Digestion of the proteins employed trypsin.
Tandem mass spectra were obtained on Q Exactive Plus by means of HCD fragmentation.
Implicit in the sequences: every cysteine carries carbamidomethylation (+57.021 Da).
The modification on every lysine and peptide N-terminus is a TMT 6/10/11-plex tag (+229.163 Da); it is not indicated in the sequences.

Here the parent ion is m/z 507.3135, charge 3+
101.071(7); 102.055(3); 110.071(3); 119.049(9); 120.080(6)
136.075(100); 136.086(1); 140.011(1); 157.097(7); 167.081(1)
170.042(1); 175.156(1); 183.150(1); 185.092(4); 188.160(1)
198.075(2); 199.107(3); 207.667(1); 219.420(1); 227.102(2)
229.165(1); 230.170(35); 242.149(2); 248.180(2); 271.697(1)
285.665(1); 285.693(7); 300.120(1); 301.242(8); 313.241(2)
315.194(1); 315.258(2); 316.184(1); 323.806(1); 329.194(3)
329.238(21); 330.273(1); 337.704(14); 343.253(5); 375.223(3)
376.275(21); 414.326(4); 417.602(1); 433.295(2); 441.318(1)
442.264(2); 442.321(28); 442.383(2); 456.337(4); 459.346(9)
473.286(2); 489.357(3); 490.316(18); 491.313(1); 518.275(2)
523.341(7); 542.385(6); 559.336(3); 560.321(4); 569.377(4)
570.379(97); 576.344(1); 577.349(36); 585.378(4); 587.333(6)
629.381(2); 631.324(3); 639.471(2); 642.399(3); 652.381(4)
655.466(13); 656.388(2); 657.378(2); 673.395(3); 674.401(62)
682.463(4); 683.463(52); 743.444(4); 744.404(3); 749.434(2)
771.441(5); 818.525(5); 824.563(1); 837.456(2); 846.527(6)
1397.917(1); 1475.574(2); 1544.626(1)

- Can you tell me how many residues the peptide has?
  Its length is 9 residues.

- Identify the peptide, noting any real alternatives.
    VIQLYPSNK: 99%

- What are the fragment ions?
  imm(Q) = 101.071; imm(Y) = 136.075; int. PS-CO = 157.097; int. PS-H2O = 167.081; int. PS = 185.092; cleaved tag = 230.170; int. IQ = 242.149; a1 = 301.242; y4-NH3^2 = 329.194; b1 = 329.238; y4^2 = 337.704; y1 = 376.275; a2 = 414.326; b2 = 442.321; y2-NH3 = 473.286; y2 = 490.316; a3 = 542.385; y3-H2O = 559.336; y3-NH3 = 560.321; b3 = 570.379; y3 = 577.349; a4 = 655.466; y4-H2O = 656.388; y4-NH3 = 657.378; y4 = 674.401; b4 = 683.463; a5 = 818.525; y5 = 837.456; b5 = 846.527
Probably co-isolated: IIEGEPEFK (3+, m/z 507.30): b2 = 456.337; y2 = 523.341; b3 = 585.378; b4 = 642.399; y3 = 652.381; y4 = 749.434; b5 = 771.441